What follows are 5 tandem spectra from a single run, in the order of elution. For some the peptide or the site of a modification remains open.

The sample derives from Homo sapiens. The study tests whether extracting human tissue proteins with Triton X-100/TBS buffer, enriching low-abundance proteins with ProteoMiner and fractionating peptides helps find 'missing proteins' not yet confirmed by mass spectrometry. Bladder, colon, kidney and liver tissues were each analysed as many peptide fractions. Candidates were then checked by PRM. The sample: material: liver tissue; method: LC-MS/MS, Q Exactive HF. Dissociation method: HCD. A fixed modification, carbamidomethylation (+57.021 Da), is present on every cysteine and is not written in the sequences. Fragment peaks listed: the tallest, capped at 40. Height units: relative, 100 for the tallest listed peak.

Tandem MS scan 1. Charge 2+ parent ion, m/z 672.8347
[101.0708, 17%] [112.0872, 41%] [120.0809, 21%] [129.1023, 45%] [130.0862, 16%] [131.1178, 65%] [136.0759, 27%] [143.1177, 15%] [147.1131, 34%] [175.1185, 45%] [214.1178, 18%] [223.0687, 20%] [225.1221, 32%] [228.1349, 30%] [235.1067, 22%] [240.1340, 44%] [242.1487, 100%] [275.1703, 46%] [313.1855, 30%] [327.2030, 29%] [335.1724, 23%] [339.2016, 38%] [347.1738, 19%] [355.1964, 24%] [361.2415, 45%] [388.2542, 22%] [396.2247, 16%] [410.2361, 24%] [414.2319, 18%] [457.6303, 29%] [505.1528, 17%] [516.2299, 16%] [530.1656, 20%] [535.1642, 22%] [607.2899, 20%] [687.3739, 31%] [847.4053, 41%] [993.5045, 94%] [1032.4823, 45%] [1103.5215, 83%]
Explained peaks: [(147.11, "y1 +K"), (275.17, "y3 +GA"), (388.25, "y4 +I"), (687.37, "y7 +GNQ"), (847.41, "y8 +C"), (1032.48, "y10 +GQ"), (1103.52, "y11 +A"), (242.15, "b2 +LQ"), (313.19, "b3 +A"), (129.10, "y1-H2O"), (130.09, "y1-NH3"), (225.12, "b2-NH3"), (101.07, "Imm-Q")]
Candidate peptides:
- LQAGQCGNQIGAK (50%)
- IQAGQCGNQIGAK (50%)
The sequence fits with Ile and with Leu.

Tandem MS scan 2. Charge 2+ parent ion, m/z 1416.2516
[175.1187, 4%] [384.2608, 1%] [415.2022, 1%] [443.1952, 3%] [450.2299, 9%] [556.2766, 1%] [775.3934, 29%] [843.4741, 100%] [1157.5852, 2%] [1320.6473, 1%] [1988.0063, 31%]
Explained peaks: [(175.12, "y1 +R"), (450.23, "y4 +STS"), (775.39, "y7 +PLD"), (1157.59, "y11"), (1320.65, "y12 +Y"), (1988.01, "y19")]
Candidate peptides:
- DATTVLSRAIAELGIYPAVDPLDSTSR (60%)
- something else (40%)

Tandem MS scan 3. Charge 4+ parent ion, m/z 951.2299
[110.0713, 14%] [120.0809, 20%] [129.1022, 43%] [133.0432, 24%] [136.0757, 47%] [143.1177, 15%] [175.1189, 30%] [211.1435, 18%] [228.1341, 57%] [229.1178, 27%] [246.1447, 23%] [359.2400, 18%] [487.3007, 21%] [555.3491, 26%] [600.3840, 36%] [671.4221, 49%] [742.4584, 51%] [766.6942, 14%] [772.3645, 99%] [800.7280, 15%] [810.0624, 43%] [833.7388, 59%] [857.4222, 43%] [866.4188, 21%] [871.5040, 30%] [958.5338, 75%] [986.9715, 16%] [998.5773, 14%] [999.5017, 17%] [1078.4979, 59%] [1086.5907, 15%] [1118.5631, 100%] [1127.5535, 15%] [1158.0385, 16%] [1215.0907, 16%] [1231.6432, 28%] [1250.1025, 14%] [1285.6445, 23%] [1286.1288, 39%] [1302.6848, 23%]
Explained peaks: [(175.12, "y1 +R"), (359.24, "y3 +AI"), (487.30, "y4 +Q"), (600.38, "y5 +L"), (671.42, "y6 +A"), (742.46, "y7 +A"), (871.50, "y8 +E"), (958.53, "y9 +S"), (1118.56, "y10 +C"), (1231.64, "y11 +L"), (1302.68, "y12 +A"), (999.50, "b9"), (1127.55, "b10 +Q"), (986.97, "b18 2+"), (1158.04, "b22 2+"), (772.36, "b22 3+"), (810.06, "b23 3+ +L"), (1250.10, "b24 2+ +A"), (833.74, "b24 3+"), (857.42, "b25 3+ +A"), (228.13, "int. QV"), (229.12, "int. DL"), (110.07, "Imm-H"), (133.04, "Imm-C(cam)")]
Candidate peptides:
- KLADDVDLEQVANETHGHVGADLAALCSEAALQAIR with an M+1 precursor (90%)

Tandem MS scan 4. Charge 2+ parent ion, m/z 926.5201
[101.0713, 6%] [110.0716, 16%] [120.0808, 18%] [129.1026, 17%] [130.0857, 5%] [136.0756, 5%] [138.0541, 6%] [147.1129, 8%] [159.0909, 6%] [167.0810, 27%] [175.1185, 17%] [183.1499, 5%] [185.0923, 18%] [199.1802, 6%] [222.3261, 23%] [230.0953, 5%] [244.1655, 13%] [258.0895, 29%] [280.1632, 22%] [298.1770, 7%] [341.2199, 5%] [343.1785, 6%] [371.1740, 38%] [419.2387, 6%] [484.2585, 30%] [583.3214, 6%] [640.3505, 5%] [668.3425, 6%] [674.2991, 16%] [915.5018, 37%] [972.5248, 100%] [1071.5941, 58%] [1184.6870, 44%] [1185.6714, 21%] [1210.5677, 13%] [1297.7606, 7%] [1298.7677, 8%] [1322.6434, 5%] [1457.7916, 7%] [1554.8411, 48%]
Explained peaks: [(175.12, "y1 +R"), (419.24, "y3 +PF"), (915.50, "y9"), (972.52, "y10 +G"), (1071.59, "y11 +V"), (1184.69, "y12 +L"), (1297.76, "y13 +I"), (1457.79, "y14 +C"), (1554.84, "y15 +P"), (185.09, "b2 +PS"), (298.18, "b3 +L"), (668.34, "b6 +PCI"), (167.08, "b2-H2O"), (280.16, "b3-H2O"), (640.35, "a6"), (230.10, "int. PC-CO"), (258.09, "int. PC"), (371.17, "int. LPC"), (484.26, "int. LPCI"), (120.08, "Imm-F"), (1298.77, "y13 isotope")]
Candidate peptides:
- PSLPCILVGPGTGIAPFR (90%)

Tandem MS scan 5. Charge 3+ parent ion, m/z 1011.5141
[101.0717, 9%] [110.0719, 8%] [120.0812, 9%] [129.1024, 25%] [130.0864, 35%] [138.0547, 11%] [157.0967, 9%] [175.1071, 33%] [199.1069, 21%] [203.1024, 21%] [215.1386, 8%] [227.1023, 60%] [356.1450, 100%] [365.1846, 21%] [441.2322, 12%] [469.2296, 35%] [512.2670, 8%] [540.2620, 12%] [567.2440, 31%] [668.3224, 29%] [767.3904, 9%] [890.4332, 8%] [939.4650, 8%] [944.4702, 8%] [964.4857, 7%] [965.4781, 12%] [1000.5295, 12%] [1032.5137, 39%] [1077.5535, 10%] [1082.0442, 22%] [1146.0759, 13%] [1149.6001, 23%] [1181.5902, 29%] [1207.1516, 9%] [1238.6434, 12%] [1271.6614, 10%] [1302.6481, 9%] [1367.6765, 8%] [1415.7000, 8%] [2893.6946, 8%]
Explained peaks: [(365.18, "y3 +AM[Oxidation]K"), (567.24, "y5 +SD"), (964.49, "y9"), (1077.55, "y10 +I"), (1032.51, "y20 2+"), (1082.04, "y21 2+ +V"), (1146.08, "y22 2+ +Q"), (1181.59, "y23 2+ +A"), (1302.65, "y25 2+ +EI"), (1415.70, "y27 2+ +PE"), (203.10, "b2 +TT"), (129.10, "y1-H2O"), (130.09, "y1-NH3"), (890.43, "y8-NH3"), (1149.60, "y23-CH4SO 2+"), (175.11, "a2"), (356.15, "int. PEE"), (469.23, "int. PEEI"), (540.26, "int. PEEIA"), (668.32, "int. PEEIAQ"), (101.07, "Imm-Q")]
Candidate peptides:
- TTPEEIAQVATISANGDKEIGNIISDAM[Oxidation]K (90%)